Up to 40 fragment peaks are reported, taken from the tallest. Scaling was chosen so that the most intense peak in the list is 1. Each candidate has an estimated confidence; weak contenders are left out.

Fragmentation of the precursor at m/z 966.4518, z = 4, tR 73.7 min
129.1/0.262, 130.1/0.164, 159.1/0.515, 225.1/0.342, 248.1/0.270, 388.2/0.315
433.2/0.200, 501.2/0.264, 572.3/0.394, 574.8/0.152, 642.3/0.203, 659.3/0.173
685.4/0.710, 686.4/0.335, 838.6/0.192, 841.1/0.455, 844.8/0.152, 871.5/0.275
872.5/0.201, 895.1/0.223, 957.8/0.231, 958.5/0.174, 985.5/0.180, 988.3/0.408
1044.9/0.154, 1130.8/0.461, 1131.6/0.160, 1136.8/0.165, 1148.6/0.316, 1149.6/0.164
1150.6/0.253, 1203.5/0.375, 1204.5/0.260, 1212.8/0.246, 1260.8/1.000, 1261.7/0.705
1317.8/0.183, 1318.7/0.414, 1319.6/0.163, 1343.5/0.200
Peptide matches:
* SHYLALWNNEDPYGDIWLTDKQPEEHNFSDTK (prob. 90%)
Mods: none | Molecular formula: C174H244N44O57 | Calculated monoisotopic mass: 3861.7547 Da | Precursor error: +6.1 ppm | Cleavages seen: 16 of 31 | Species: Homo sapiens
Annotated peaks: 1260.8: y21^2+, 685.4: b6, 159.1: imm(W), 1130.8: y19^2+, 841.1: y21^3+, 988.3: y16^2+, 572.3: b5, 1203.5: y10, 225.1: b2, 686.4: b6 M+1, 388.2: b3, 871.5: b7, 248.1: y2, 501.2: b4, 129.1: y1-H2O, 1204.5: y10 M+1, 895.1: y15^2+, 433.2: y4-NH3, 1343.5: b11, 838.6: y14^2+, 985.5: b8, 659.3: y16^3+, 1044.9: y17^2+, 844.8: b21^3+

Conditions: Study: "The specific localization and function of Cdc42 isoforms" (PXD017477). Source species: Homo sapiens. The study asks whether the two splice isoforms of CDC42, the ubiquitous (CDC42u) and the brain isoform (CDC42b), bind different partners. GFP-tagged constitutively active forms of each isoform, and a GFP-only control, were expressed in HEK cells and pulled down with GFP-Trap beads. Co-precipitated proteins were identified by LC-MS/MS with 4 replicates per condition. Experimental condition: strain: HEK; material: cell lysate; extract: GFP-Trap immunoprecipitation, on-bead trypsin/LysC digest; time: 2 days after transfection. Peptides were generated by digestion with trypsin. The instrument was Orbitrap Fusion, and the fragmentation method was HCD. Fragment masses are of low resolution, good to about 0.5 m/z.